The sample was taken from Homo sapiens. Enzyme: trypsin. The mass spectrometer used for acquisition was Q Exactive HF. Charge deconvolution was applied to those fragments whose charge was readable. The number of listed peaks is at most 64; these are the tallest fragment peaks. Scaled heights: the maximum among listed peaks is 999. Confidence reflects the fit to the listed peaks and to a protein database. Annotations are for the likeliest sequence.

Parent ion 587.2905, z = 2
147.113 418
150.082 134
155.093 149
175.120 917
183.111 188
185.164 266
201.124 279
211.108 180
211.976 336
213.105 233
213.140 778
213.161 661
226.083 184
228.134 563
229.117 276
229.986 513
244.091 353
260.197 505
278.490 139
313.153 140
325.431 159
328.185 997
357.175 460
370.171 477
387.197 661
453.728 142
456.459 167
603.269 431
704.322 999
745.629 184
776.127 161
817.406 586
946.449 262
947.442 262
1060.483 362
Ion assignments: y1 +R 175.120, y3 +PD 387.197, y5 +SE 603.269, y6 +T 704.322, y7 +I 817.406, y8 +E 946.449, y9 +N 1060.483, b2 +IN 228.134, b3 +E 357.175, y3-NH3 370.171, b2-NH3 211.108, int(NE-H2O) 226.083, int(NE) 244.091
Suggested sequence: INEITSEPDR (confidence 0.99)
Formula: C48H80N14O20
Precursor mass error: -0.8 ppm
Matched intensity: 48%
Bonds covered: 7 of 9
Neutral mass: 1172.566 Da